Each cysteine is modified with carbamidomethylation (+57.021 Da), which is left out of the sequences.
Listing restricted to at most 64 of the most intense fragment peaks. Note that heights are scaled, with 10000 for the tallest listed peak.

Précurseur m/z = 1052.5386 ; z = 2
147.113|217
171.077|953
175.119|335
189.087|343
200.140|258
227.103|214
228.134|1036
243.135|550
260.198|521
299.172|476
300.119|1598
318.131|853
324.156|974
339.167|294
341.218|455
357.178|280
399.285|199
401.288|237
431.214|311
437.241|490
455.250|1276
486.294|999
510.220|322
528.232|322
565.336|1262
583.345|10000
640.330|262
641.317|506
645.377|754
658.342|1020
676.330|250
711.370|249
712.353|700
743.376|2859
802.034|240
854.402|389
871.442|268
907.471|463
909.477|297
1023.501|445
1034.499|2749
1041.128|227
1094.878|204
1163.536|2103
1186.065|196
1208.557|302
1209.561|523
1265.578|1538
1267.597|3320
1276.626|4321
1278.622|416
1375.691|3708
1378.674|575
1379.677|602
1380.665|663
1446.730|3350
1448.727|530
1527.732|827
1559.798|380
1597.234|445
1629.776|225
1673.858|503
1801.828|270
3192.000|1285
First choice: STELNLAVLEYQCPPELK (confident)
Molecular formula: C93H150N22O31S
Source protein: 3'(2'),5'-bisphosphate nucleotidase 1 (G4V7H0)
Species: Schistosoma mansoni
Neutral mass: 2103.063 Da
Residues the ladder does not order: S1-T2, N5-L6, P15-E16
Ion assignments: y1 (147.113) | y2 (260.198) | y4 (486.294) | y5 (583.345) | y6 (743.376) | y7 (871.442) | y8 (1034.499) | y9 (1163.536) | y10 (1276.626) | y11 (1375.691) | y12 (1446.730) | y14 (1673.858) | b2 (189.087) | b3 (318.131) | b4 (431.214) | b6 (658.342) | y5-H2O (565.336) | y7-NH3 (854.402) | b2-H2O (171.077) | b3-H2O (300.119) | b5-NH3 (528.232) | b6-H2O (640.330) | b6-NH3 (641.317) | b7-H2O (711.370) | b7-NH3 (712.353) | int LN-CO (200.140) | int PE (227.103) | int LN (228.134) | int EL (243.135) | int NLA (299.172) | int PPE (324.156) | int ELN-H2O (339.167) | int LNL (341.218) | int ELN (357.178) | int PPEL (437.241)

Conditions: Source species: Schistosoma mansoni. Recorded for this sample: material: esophageal fragment; time: adult, 45 days after mouse infection. The proteins had been digested by trypsin.